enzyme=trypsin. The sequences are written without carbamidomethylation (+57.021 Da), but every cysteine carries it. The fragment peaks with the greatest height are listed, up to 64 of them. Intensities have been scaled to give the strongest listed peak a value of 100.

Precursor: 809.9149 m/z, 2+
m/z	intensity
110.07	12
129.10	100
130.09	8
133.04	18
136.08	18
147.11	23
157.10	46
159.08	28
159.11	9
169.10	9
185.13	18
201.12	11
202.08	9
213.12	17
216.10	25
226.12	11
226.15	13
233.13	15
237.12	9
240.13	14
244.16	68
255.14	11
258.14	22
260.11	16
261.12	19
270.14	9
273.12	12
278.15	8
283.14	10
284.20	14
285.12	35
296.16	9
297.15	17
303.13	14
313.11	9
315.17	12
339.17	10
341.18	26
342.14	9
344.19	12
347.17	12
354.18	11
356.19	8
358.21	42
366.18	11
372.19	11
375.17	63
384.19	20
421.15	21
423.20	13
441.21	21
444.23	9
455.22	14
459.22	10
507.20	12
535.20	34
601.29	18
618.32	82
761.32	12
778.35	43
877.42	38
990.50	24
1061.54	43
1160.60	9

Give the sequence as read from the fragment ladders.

In neutral form, the 2+ precursor at m/z 809.9149 has a mass of 1617.815 Da.

With water plus a proton (19.018) as the starting point, the y ladder from the C-terminus reads:
y1 147.11: +128.09 = K
y2 244.16: +97.05 = P
y3 358.21: +114.05 = N
y5 618.32: +260.11 = a mass that would fit L/I + M(+15.99), or P + Y
y6 778.35: +160.03 = C(+57.02)
y7 877.42: +99.07 = V
y8 990.50: +113.08 = L/I
y9 1061.54: +71.04 = A
y10 1160.60: +99.06 = V
What remains between the final y ion and the whole peptide (MH+)? 458.22 = residues left unassigned

Series: b; read from: N-terminus; start: a proton (1.007):
b 157.10: +156.09 = a mass that would fit R, or G + V
b 258.14: +101.04 = T
b 315.17: +57.03 = G
b 372.19: +57.02 = G
b 459.22: +87.03 = S

So far the sequence reads {156.09}TGGSVALVC{260.11}NPK, with masses in place of the unread parts. L is written for L/I.

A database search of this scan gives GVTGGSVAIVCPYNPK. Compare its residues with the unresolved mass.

156.09: GV, 156.090 by calculation
260.11: PY, 260.116 by calculation
Total: 1617.818 Da calculated, 1617.815 Da from the precursor.

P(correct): 99%
Interpreted peaks: {"a2": 129.10, "y1-NH3": 130.09, "C(cam) immonium": 133.04, "Y immonium": 136.08, "y1": 147.11, "b2": 157.10, "int. TG": 159.08, "int. AI": 185.13, "int. VT": 201.12, "int. GGS": 202.08, "int. TGG": 216.10, "y2-H2O": 226.15, "int. PY-CO": 233.13, "b3-H2O": 240.13, "y2": 244.16, "b3": 258.14, "int. VC": 260.11, "int. PY": 261.12, "int. VAI": 284.20, "b4-H2O": 297.15, "int. TGGS": 303.13, "b4": 315.17, "y3-NH3": 341.18, "a5": 344.19, "b5-H2O": 354.18, "y3": 358.21, "b5": 372.19, "int. PYN": 375.17, "int. CPY": 421.15, "b6-H2O": 441.21, "int. AIVC": 444.23, "b6": 459.22, "int. CPYN": 535.20, "y5-NH3": 601.29, "y5": 618.32, "y6-NH3": 761.32, "y6": 778.35, "y7": 877.42, "y8": 990.50, "y9": 1061.54, "y10": 1160.60}